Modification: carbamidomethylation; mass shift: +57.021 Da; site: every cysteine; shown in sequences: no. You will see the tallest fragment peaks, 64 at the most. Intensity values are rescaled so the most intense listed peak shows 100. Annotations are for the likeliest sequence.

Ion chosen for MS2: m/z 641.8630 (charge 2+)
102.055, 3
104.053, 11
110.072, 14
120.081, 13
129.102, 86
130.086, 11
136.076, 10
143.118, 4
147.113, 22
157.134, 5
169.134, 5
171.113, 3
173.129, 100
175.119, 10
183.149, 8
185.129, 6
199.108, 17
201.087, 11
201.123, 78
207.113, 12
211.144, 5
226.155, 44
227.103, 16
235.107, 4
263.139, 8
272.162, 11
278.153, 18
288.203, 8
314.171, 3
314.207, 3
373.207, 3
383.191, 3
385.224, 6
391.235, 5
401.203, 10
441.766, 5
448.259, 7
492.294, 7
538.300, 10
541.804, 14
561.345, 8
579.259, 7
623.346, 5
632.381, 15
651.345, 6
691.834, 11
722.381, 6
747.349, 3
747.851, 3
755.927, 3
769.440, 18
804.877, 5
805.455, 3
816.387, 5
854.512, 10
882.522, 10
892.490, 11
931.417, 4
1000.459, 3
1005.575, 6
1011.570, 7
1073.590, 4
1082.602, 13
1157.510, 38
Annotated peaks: 102.055 -> imm(E), 104.053 -> imm(M), 110.072 -> imm(H), 129.102 -> y1-H2O, 130.086 -> y1-NH3, 143.118 -> int LG-CO, 147.113 -> y1, 157.134 -> int LA-CO, 171.113 -> int LG, 173.129 -> a2, 185.129 -> int LA, 201.087 -> int AE, 201.123 -> b2, 272.162 -> b3, 278.153 -> y2, 314.171 -> int LAE, 373.207 -> a4, 383.191 -> b4-H2O, 385.224 -> y7++, 391.235 -> y3, 401.203 -> b4, 441.766 -> y8++, 448.259 -> y4, 541.804 -> y10++, 561.345 -> y5, 632.381 -> y6, 651.345 -> b6, 722.381 -> b7, 769.440 -> y7, 882.522 -> y8, 892.490 -> b9, 1005.575 -> b10, 1011.570 -> y9, 1082.602 -> y10
Top hit: SLAELHALGIMK
How sure: 99%
Not ruled out: none
Theoretical neutral mass: 1281.7115 Da
Bond coverage: 10 of 11
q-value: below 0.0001
Measured neutral mass: 1281.711 Da
Residues whose order the peaks leave open: S1-L2
Further peaks fit a co-eluting peptide: SLIPEPKPEDYDYLSR, charge 3, m/z 641.33; its peaks: 175.119 -> y1, 314.207 -> b3, 538.300 -> y4, 816.387 -> y6, 931.417 -> y7, 1157.510 -> y9

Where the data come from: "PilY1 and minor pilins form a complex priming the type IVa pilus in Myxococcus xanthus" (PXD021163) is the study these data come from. The biological source of the sample is Myxococcus xanthus DK 1622. Conditions of this sample: strain: DK1622 derivative. The digest was prepared with trypsin. The data come from Q Exactive.